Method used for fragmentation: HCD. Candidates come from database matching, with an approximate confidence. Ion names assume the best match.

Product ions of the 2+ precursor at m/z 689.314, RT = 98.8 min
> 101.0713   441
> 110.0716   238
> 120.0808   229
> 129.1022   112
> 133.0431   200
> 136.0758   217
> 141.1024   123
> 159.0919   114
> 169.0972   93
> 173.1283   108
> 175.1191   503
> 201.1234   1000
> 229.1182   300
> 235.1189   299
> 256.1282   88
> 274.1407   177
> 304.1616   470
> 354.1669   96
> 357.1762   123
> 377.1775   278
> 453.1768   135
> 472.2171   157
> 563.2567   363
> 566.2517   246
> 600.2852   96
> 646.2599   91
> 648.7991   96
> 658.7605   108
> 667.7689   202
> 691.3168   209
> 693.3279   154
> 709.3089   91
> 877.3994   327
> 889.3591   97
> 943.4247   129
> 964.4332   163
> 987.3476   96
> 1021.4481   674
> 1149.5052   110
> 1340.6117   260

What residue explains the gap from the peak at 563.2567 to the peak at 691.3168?
The gap is 128.0601, which matches glutamine (Q), residue mass 128.0586.

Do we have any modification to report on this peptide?
None to report.

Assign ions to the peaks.
y1	175.1191
y3	377.1775
y4	563.2567
y5	691.3168
y6	877.3994
y7	964.4332
y8	1021.4481
y9	1149.5052
b2	229.1182
b3	357.1762
y9-18^2+	566.2517
a2	201.1234
imm(Q)	101.0713
imm(W)	159.0919

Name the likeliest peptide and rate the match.
#1 DLQGSWQWSDR - 99%

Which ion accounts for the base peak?
m/z 201.1234 is assigned as a2, that is, the first 2 residues (DL), charge 1+, minus CO.